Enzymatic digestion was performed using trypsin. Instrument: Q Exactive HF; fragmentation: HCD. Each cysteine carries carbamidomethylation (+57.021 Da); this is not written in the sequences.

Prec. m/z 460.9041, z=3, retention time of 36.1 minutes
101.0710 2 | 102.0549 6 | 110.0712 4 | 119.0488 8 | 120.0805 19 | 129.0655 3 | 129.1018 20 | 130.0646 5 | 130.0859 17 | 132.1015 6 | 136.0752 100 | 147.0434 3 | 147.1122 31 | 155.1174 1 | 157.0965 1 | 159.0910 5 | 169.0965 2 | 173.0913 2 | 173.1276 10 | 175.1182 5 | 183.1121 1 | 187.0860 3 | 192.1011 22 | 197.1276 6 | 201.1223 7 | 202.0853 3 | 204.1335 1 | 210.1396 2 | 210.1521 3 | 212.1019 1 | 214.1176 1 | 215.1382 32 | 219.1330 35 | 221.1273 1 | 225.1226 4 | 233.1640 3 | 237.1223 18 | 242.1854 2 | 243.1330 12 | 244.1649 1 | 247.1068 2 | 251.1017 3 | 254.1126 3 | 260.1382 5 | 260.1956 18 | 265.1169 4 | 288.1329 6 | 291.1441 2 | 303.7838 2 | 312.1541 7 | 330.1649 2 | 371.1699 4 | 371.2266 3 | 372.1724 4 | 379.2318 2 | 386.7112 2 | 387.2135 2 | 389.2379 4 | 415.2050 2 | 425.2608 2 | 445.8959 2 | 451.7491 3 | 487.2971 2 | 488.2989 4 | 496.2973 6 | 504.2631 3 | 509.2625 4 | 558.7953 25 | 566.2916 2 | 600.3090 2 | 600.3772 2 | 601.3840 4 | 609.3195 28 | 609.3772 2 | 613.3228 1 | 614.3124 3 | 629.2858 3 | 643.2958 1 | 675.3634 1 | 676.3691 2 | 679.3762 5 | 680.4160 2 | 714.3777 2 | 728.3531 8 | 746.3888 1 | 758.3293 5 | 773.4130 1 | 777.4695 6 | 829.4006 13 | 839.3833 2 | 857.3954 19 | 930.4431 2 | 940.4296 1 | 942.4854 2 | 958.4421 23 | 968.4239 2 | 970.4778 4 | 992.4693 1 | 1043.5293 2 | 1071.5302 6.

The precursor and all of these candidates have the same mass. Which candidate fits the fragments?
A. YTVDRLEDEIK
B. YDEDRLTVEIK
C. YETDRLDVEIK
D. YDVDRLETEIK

The answer is A, YTVDRLEDEIK. Count of matched b and y ions: 11 for A, 7 for B, 6 for C and 5 for D.

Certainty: secure
Marked peaks:
y1	147.11
y2	260.20
y3	389.24
y4	504.26
y6	746.39
y7^2+	451.75
y8^2+	509.26
y9^2+	558.80
y10^2+	609.32
b2	265.12
b8	992.47
y1-H2O	129.10
y1-NH3	130.09
y2-H2O	242.19
y3-H2O	371.23
y10-H2O^2+	600.31
b2-H2O	247.11
a2	237.12
Imm-E	102.05
Imm-Y	136.08